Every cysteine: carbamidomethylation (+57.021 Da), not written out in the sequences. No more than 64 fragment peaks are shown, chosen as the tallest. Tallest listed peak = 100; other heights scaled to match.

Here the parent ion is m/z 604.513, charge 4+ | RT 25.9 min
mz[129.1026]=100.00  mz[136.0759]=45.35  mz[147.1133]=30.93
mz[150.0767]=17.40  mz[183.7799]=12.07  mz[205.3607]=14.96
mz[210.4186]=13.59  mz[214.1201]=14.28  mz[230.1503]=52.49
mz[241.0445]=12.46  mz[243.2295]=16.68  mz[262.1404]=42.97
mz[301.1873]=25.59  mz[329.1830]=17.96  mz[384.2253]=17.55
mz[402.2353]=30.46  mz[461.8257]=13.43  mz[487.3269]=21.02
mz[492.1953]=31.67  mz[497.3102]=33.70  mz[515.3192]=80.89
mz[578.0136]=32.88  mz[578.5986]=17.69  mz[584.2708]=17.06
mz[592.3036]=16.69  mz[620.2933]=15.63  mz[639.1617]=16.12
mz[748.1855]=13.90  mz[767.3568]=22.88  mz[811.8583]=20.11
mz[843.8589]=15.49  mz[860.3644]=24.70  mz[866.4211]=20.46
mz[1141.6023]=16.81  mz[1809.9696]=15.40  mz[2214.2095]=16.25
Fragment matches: 147.1133 -> y1 +K, 262.1404 -> y2 +D, 492.1953 -> y4 +DD, 620.2933 -> y5 +K, 767.3568 -> y6 +F, 866.4211 -> y7 +V, 129.1026 -> y1-H2O, 136.0759 -> imm Y
Best match: DRHYCGKCHSTM(ox)VFKDDDK
Conf.: 90%
Modifications: oxidation on M12
Calculated mass: 2414.0202 Da
Share of listed intensity explained: 33%
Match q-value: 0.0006
Residues the ladder does not order: D1-M12

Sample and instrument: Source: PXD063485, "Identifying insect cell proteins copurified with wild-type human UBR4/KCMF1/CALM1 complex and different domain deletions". The origin of the sample is Trichoplusia ni. Sample details: strain: High Five cells; material: purified recombinant human UBR4/KCMF1/CALM1 complex with copurified insect proteins; extract: HisTrap affinity and size-exclusion purification. Protease used: Asp-N. Instrument: Orbitrap Exploris 480; fragmentation: HCD.